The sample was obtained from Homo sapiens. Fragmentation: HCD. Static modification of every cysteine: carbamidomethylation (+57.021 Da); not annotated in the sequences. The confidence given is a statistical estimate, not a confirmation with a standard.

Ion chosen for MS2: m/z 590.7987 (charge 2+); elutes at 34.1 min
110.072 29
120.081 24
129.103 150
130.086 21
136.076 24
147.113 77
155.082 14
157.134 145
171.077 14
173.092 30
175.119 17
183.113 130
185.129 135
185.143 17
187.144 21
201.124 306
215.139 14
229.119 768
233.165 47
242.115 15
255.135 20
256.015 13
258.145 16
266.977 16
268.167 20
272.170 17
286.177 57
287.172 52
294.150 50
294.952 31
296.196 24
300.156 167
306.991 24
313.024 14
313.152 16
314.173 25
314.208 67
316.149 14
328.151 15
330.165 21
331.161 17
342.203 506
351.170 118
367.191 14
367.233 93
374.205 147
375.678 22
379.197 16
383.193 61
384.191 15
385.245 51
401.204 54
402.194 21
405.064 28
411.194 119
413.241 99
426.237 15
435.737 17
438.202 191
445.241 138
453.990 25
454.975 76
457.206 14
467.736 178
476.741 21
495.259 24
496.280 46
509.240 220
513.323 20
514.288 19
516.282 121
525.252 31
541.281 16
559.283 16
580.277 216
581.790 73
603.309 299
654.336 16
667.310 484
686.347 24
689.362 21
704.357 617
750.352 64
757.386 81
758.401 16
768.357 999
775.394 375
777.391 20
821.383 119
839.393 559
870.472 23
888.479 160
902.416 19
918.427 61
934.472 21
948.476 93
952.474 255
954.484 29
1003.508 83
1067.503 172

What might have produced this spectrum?
LDLATSAASGM[+15.9949]K
Est. probability: 0.99
Other contenders: none

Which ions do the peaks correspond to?
147.113 y1 | 294.150 y2 | 351.170 y3 | 438.202 y4 | 509.240 y5 | 580.277 y6 | 667.310 y7 | 768.357 y8 | 839.393 y9 | 952.474 y10 | 476.741 y10++ | 1067.503 y11 | 229.119 b2 | 342.203 b3 | 413.241 b4 | 514.288 b5 | 129.103 y1-H2O | 130.086 y1-NH3 | 287.172 y3-CH4SO | 374.205 y4-CH4SO | 445.241 y5-CH4SO | 516.282 y6-CH4SO | 603.309 y7-CH4SO | 704.357 y8-CH4SO | 750.352 y8-H2O | 375.678 y8-H2O++ | 775.394 y9-CH4SO | 821.383 y9-H2O | 411.194 y9-H2O++ | 888.479 y10-CH4SO | 934.472 y10-H2O | 467.736 y10-H2O++ | 1003.508 y11-CH4SO | 525.252 y11-H2O++ | 496.280 b5-H2O | 201.124 a2 | 314.208 a3 | 385.245 a4 | 581.790 p-H2O++ | 155.082 AT-H2O internal | 157.134 LA-CO internal | 173.092 AT internal | 185.129 LA internal | 268.167 LAT-H2O internal | 286.177 LAT internal | 300.156 DLA internal | 331.161 ATSA internal | 401.204 DLAT internal

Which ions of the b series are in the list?
b2, b3, b4 and b5.

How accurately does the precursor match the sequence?
The calculated value is m/z 590.7975, and the resulting error is +2.0 ppm.

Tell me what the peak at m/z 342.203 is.
The ion b3 gives the peak at m/z 342.203; it corresponds to the first 3 residues (LDL), charge 1+.